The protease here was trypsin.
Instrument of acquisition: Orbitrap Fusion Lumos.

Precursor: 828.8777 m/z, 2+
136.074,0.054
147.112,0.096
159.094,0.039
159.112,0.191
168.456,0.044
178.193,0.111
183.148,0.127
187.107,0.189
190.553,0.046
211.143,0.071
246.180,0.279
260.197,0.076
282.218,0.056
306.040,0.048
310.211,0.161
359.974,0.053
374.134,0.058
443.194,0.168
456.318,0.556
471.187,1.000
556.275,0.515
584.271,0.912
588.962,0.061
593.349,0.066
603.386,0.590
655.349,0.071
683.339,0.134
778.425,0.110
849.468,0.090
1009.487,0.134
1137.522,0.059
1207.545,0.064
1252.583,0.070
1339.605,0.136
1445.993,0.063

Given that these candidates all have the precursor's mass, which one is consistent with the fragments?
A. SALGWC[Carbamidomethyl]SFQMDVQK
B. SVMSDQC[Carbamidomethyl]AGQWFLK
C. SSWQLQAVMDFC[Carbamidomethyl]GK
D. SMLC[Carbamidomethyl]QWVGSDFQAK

Answer: B (SVMSDQC[Carbamidomethyl]AGQWFLK). b and y ions matched in the spectrum: 1 for A, 9 for B, 1 for C and 1 for D.

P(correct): 0.99
Fragment matches:
| m/z | ion |
|---|---|
| 147.112 | y1 |
| 260.197 | y2 |
| 593.349 | y4 |
| 778.425 | y6 |
| 849.468 | y7 |
| 1009.487 | y8 |
| 1252.583 | y10 |
| 1339.605 | y11 |
| 187.107 | b2 |
| 159.112 | a2 |
| 159.094 | imm(W) |